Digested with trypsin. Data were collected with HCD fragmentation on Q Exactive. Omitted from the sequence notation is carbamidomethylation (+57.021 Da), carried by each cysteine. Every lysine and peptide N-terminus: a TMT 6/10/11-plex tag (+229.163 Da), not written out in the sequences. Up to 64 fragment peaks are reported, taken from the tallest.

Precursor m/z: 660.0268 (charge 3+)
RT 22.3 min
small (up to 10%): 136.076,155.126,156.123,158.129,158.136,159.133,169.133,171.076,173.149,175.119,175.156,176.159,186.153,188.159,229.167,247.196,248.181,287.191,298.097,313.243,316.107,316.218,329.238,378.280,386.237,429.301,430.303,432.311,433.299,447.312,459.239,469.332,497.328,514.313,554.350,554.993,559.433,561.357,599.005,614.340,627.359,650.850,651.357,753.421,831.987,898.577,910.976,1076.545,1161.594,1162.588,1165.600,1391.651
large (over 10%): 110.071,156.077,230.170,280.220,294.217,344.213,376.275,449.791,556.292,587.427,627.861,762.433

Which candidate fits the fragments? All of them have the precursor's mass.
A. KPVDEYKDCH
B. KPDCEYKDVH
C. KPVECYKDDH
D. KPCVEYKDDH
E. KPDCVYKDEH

A. Matched b and y ions stand at 9 for A, 4 for B, 4 for C, 4 for D and 4 for E.

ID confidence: 98%
Annotation: tag ion = 230.170 | immonium H = 110.071 | y1 = 156.077 | b4++ = 449.791 | b1++ = 294.217 | b1 = 587.427 | y2 = 316.107 | y2-H2O = 298.097 | b4 = 898.577 | a1 = 559.433 | immonium Y = 136.076 | b5++ = 514.313 | y9 = 1391.651 | b8++ = 831.987